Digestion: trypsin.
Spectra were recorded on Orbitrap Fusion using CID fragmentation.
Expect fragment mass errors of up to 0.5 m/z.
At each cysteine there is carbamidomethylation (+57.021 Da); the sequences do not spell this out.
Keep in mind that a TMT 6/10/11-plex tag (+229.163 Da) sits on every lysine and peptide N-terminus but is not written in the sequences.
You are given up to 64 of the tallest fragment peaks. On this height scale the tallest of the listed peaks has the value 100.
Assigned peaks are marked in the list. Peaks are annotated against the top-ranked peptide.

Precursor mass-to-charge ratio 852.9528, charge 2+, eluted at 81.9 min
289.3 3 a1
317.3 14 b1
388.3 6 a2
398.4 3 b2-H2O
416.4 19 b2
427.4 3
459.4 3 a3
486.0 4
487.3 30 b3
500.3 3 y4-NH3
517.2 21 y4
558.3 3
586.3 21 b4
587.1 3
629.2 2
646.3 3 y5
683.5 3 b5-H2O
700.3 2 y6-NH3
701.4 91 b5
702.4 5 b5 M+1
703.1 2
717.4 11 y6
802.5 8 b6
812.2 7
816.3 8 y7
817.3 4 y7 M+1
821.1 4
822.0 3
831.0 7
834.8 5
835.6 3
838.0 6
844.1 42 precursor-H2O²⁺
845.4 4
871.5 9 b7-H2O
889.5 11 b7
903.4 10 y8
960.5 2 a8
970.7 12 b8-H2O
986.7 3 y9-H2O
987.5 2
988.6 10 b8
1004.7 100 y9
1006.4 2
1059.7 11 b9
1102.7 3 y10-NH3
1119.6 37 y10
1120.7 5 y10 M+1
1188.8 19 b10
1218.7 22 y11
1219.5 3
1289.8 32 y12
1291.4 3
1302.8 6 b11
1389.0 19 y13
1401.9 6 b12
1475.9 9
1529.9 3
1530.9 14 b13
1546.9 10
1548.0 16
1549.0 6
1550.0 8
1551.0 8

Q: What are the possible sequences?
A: SVAVDTSVAENVER - 0.99

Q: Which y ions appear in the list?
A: y4, y5, y6, y7, y8, y9, y10, y11, y12 and y13.

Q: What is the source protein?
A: Methionine gamma-lyase (PAPYR_5066, A0ABQ8UQM8), residues 182 to 195.

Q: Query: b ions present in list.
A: b1, b2, b3, b4, b5, b6, b7, b8, b9, b10, b11, b12 and b13.

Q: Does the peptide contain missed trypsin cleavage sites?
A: There are none.